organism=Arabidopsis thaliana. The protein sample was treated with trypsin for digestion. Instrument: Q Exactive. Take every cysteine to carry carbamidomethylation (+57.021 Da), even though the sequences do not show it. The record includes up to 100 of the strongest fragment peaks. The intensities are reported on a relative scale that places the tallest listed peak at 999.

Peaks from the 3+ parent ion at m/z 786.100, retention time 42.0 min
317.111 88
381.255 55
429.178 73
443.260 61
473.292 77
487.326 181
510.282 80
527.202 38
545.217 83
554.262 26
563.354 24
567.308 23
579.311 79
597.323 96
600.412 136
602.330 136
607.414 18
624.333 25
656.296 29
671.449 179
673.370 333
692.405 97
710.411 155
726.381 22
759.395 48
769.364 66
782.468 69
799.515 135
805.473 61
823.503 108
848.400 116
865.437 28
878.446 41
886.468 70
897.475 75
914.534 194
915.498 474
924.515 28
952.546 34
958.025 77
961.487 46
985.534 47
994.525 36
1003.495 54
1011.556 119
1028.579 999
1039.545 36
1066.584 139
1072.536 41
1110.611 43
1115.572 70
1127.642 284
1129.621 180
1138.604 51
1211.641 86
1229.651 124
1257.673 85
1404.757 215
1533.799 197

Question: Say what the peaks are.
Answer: 381.255 = int. PGLI, 429.178 = int. NDQA, 487.326 = y4, 579.311 = b6-H2O, 597.323 = b6, 600.412 = y5, 671.449 = y6, 692.405 = b7-H2O, 710.411 = b7, 799.515 = y7, 823.503 = b8, 914.534 = y8, 952.546 = b9, 1011.556 = y9-NH3, 1028.579 = y9, 1066.584 = b11, 1110.611 = y10-NH3, 1127.642 = y10, 1211.641 = b12-H2O, 1229.651 = b12, 1404.757 = y13, 1533.799 = y14

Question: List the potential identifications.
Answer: IIDTPGLIEGGYVNDQAINIIK [firm]

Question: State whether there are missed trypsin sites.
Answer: None present.

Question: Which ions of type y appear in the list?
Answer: y4, y5, y6, y7, y8, y9, y10, y13 and y14.